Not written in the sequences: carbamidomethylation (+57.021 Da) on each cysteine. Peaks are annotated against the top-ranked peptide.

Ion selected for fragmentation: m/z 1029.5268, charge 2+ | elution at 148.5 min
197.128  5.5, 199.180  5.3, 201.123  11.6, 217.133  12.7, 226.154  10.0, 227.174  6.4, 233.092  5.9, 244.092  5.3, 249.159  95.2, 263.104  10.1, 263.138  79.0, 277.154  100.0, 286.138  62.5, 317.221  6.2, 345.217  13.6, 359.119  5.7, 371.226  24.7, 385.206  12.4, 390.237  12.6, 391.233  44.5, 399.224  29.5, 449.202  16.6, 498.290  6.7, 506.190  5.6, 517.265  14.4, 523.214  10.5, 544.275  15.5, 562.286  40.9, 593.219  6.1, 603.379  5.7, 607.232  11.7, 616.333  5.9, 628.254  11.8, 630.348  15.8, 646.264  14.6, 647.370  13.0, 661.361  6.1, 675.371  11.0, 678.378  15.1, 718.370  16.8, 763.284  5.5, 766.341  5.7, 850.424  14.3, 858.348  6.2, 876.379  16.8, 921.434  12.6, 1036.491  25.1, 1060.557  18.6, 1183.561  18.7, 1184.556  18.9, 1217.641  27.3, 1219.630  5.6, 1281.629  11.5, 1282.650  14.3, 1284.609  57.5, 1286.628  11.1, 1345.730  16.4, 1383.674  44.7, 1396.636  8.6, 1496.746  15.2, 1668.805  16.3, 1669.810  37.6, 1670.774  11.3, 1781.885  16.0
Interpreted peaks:
199.180  int. LL-CO
201.123  int. VT
226.154  int. KP
227.174  int. LL
244.092  int. GEG
249.159  a2
263.138  y2
277.154  b2
286.138  int. LGD
359.119  int. GEGD
385.206  int. GDIV
390.237  b3
391.233  y3
399.224  int. LLGD
544.275  b5-H2O
562.286  b5
647.370  a6
661.361  y6-NH3
675.371  b6
678.378  y6
850.424  y8
1036.491  y10
1183.561  y11
1184.556  y11+i
1284.609  y12
1383.674  y13
1496.746  y14
1668.805  y16
1781.885  y17
Interpretation: YLLGDIVTFGEGDSSIKPF
Assignment confidence: secure
PTMs: none; Matched intensity: 65%; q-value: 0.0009; Protein match: Uncharacterized protein (MEDL_18151, A0A8S3R3D8); Taxon: Mytilus edulis; Stretches of unproven order: Y1-L2, G4-D5, G10-E11, G12-D13, S14-I16, P18-F19

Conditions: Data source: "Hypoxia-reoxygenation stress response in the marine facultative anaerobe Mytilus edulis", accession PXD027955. The sample is from Mytilus edulis. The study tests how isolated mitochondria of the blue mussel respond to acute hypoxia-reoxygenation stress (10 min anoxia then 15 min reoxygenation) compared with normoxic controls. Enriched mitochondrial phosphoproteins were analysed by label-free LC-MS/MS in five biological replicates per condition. Recorded for this sample: material: digestive gland mitochondria; extract: phosphoprotein enrichment; treatment: hypoxia-reoxygenation (10 min anoxia, 15 min reoxygenation). Digestion protease: trypsin. Instrument of acquisition: Q Exactive.